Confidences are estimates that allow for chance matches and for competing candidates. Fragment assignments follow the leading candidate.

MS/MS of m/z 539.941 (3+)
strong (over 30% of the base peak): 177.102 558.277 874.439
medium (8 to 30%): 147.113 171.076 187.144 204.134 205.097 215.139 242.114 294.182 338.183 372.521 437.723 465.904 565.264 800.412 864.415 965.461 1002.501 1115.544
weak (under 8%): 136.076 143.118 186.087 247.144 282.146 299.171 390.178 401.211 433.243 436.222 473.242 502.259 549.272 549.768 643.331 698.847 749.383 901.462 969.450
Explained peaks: y1 = 147.113, y2 = 204.134, y5 = 433.243, y9 = 874.439, y9(2+) = 437.723, y10(2+) = 473.242, y11 = 1002.501, y12 = 1115.544, y12(2+) = 558.277, y14(2+) = 643.331, b2 = 205.097, b4 = 390.178, y12-18(2+) = 549.272, y12-17(2+) = 549.768, a2 = 177.102, internal-P(+15.99)G = 171.076, internal-QG = 186.087, internal-P(+15.99)GA = 242.114, internal-QGL = 299.171
Top candidate: GFQGLP(+15.99)GAP(+15.99)GRDGTAGK (confidence 0.75)
Neutral mass: 1616.801 Da

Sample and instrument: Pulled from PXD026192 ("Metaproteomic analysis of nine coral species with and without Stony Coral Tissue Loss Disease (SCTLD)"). Conditions of this sample: organism: Pseudodiploria strigosa; material: coral nubbin (tissue with skeleton). Digestion of the proteins employed trypsin. Spectrometer: Orbitrap Fusion Lumos.